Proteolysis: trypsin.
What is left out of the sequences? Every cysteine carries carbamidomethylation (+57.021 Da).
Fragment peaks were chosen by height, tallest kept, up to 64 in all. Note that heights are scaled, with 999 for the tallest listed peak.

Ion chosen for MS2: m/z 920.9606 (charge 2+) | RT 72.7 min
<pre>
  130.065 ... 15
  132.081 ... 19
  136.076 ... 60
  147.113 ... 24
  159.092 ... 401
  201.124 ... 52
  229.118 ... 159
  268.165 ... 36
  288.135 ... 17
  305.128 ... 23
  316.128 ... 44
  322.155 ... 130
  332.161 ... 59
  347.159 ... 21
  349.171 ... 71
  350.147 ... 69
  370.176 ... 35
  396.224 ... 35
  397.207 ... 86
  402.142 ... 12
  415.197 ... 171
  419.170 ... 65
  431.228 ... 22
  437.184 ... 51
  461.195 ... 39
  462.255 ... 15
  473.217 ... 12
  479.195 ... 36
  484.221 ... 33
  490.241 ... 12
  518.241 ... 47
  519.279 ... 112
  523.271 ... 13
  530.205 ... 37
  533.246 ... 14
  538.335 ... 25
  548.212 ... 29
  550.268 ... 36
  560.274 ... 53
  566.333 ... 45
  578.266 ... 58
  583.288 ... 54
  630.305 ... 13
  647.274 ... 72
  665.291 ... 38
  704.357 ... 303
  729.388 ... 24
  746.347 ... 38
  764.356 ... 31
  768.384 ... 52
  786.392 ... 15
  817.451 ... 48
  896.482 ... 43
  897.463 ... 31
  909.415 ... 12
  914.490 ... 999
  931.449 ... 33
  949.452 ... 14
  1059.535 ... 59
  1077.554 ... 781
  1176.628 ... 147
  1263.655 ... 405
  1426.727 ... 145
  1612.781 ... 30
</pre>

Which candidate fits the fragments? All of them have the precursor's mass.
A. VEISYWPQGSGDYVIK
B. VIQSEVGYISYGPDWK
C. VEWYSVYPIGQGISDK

VEWYSVYPIGQGISDK, labeled C.

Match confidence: 99%
Peak labels: 136.076 is immonium Y; 147.113 is y1; 159.092 is immonium W; 201.124 is a2; 229.118 is b2; 268.165 is int. PIG; 288.135 is int. EW-CO; 316.128 is int. EW; 322.155 is int. WY-CO; 349.171 is y3; 350.147 is int. WY; 396.224 is int. PIGQ; 415.197 is b3; 419.170 is int. WYS-H2O; 431.228 is int. YPIG; 437.184 is int. WYS; 462.255 is y4; 479.195 is int. EWY; 519.279 is y5; 550.268 is a4; 566.333 is int. PIGQGI; 578.266 is b4; 630.305 is y6-NH3; 647.274 is b5-H2O; 665.291 is b5; 704.357 is y7; 746.347 is b6-H2O; 764.356 is b6; 817.451 is y8; 896.482 is y9-H2O; 897.463 is y9-NH3; 909.415 is b7-H2O; 914.490 is y9; 1059.535 is y10-H2O; 1077.554 is y10; 1176.628 is y11; 1263.655 is y12; 1426.727 is y13; 1612.781 is y14